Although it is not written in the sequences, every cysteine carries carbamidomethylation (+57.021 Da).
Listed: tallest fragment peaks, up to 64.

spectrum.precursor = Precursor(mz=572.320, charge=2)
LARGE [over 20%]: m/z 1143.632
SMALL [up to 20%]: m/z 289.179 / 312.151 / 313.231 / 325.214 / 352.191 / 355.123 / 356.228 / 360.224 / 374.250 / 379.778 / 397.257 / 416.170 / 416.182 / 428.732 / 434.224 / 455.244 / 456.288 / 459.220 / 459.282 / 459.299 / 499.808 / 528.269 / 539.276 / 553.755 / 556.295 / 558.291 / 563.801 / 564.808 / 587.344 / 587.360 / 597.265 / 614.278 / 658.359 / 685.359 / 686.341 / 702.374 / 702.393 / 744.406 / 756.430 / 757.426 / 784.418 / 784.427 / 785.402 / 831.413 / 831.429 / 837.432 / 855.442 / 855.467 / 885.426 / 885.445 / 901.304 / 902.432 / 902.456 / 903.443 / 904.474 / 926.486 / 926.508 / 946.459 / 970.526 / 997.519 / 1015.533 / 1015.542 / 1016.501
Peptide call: KLAEDQVAAAK - 99%
PTMs: none
Chemical formula: C49H86N14O17
From protein: Phasin domain-containing protein (CC_2160, Q9A6D4)
Fragment annotation: y4 at 360.224, b9-NH3 2+ at 455.244, y5 at 459.299, b5-H2O at 539.276, parent-NH3 2+ at 563.801, y6 at 587.344, b6 at 685.359, y7 at 702.374, b7 at 784.418, y8 at 831.413, b8-H2O at 837.432, b8 at 855.467, y9-NH3 at 885.426, y9 at 902.456, b9 at 926.486, b10 at 997.519, y10 at 1015.542, parent at 1143.632

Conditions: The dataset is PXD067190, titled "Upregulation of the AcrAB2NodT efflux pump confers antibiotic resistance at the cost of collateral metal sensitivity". The specimen is from Caulobacter vibrioides. Recorded for this sample: material: whole cells (total protein fraction). Digestion: trypsin. Instrument of acquisition: timsTOF Pro.